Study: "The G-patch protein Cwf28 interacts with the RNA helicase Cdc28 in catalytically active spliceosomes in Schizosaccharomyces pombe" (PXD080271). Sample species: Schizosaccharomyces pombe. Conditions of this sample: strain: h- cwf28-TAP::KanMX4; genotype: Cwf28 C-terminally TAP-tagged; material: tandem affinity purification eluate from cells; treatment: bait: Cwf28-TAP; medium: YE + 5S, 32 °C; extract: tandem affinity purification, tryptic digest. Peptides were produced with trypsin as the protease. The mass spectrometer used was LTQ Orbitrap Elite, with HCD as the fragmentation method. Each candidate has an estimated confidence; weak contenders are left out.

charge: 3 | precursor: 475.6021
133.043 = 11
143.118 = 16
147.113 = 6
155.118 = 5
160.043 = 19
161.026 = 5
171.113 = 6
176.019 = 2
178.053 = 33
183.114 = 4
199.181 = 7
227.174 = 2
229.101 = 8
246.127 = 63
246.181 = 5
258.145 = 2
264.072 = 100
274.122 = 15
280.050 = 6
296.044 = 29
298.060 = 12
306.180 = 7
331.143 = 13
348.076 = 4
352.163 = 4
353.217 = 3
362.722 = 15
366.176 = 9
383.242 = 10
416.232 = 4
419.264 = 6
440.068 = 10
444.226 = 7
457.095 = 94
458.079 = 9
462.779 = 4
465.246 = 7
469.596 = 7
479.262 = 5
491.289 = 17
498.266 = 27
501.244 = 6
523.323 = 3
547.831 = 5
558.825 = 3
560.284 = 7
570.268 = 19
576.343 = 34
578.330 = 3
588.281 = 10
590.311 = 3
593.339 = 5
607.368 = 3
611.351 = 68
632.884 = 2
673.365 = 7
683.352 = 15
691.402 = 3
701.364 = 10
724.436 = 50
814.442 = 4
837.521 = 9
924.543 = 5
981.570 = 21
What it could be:
* C[Carbamidomethyl]LGIGSLLIDHVK (99%)
Modifications: carbamidomethylation on C1
Chemical formula: C63H109N17O18S
Matched intensity: 61%
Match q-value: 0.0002
Protein match: Pre-mRNA-splicing factor cwf24 (cwf24, Q9P6R8)
Order not fixed by the main ion series: none
Fragment assignments: 611.351: y5; 246.127: a2; 724.436: y6; 576.343: y11^2; 498.266: y4; 981.570: y9; 570.268: b6-H2O; 491.289: y9^2; 143.118: int LG-CO; 362.722: y6^2; 274.122: b2; 683.352: b7-H2O; 331.143: b3; 133.043: a1; 588.281: b6; 383.242: y3; 701.364: b7; 837.521: y7; 366.176: int IDH; 469.596: prec-H2O^3; 444.226: b4; 560.284: a6; 306.180: y5^2; 199.181: int LL-CO; 465.246: int IDHV; 673.365: a7; 419.264: y7^2; 147.113: y1; 171.113: int LG; 501.244: b5; 479.262: int LIDH; 593.339: y5-H2O; 246.181: y2; 547.831: y10^2; 924.543: y8; 462.779: y8^2; 814.442: b8; 416.232: a4; 352.163: int DHV; 590.311: b11^2; 258.145: int IGS; 227.174: int LL; 632.884: y12^2